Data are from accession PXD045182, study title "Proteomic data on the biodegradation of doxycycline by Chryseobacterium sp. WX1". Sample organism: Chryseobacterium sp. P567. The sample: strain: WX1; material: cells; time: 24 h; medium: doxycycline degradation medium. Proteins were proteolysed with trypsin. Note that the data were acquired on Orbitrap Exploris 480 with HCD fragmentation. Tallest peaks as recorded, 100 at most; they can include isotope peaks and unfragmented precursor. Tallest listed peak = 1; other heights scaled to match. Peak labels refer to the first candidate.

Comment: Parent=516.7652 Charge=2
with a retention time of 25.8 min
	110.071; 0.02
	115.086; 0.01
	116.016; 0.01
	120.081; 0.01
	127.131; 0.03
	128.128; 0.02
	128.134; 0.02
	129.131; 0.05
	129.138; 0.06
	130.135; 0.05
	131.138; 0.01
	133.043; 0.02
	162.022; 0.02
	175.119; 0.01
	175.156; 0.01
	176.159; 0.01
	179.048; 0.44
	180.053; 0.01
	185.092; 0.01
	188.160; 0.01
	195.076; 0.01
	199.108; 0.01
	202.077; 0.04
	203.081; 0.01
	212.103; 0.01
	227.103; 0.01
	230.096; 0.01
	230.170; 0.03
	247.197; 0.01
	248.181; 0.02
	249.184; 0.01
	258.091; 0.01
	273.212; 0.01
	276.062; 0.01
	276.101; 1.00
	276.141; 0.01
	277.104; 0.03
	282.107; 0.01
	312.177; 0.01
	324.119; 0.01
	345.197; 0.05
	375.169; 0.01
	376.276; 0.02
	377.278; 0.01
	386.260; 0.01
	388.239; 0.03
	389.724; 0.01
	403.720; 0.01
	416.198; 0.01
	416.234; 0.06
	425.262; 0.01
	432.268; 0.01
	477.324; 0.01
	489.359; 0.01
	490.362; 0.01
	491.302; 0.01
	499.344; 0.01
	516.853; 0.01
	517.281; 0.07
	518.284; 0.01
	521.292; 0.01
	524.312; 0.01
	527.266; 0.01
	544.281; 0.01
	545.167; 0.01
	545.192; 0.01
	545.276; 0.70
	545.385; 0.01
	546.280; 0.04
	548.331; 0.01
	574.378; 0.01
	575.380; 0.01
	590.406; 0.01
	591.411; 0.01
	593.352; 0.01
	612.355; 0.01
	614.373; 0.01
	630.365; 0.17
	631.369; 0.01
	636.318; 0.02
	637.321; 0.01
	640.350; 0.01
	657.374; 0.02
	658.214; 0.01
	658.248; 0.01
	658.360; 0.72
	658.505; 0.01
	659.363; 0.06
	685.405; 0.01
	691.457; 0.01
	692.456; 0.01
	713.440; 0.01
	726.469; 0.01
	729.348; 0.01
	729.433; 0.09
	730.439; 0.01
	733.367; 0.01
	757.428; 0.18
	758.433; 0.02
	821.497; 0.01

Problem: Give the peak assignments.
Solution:
y1+: 179.048
y2+: 276.101
y3+: 375.169
b1+: 345.197
b2+: 416.234
b3+: 545.276
b4+: 658.360
b5+: 757.428
y2-H2O+: 258.091
b3-H2O+: 527.266
b4-H2O+: 640.350
a2+: 388.239
a4+: 630.365
a5+: 729.433
immonium C(cam): 133.043
tag ion: 230.170
reporter ion: 127.131
reporter ion: 128.128
reporter ion: 128.134
reporter ion: 129.131
reporter ion: 129.138
reporter ion: 130.135
reporter ion: 131.138
y1+ 13C: 180.053
y2+ 13C: 277.104
b3+ 13C: 546.280
a4+ 13C: 631.369
b4+ 13C: 659.363
a5+ 13C: 730.439
b5+ 13C: 758.433

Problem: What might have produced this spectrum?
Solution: [TMT6plex]-DAELVPC[Carbamidomethyl]
Confidence in the match: confident, 99%

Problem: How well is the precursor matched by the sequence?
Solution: The calculated m/z comes out at 516.7653, for an error of -0.2 ppm.

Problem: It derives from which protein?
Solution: Large ribosomal subunit protein bL25 (rplY, A0A1Z3W7D0, Chryseobacterium indologenes), residues 24 to 30 (other genes whose proteins hold it: 1).

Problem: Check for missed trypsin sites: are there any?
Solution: No missed cleavages.

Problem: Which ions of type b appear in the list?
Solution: b1, b2, b3, b4 and b5.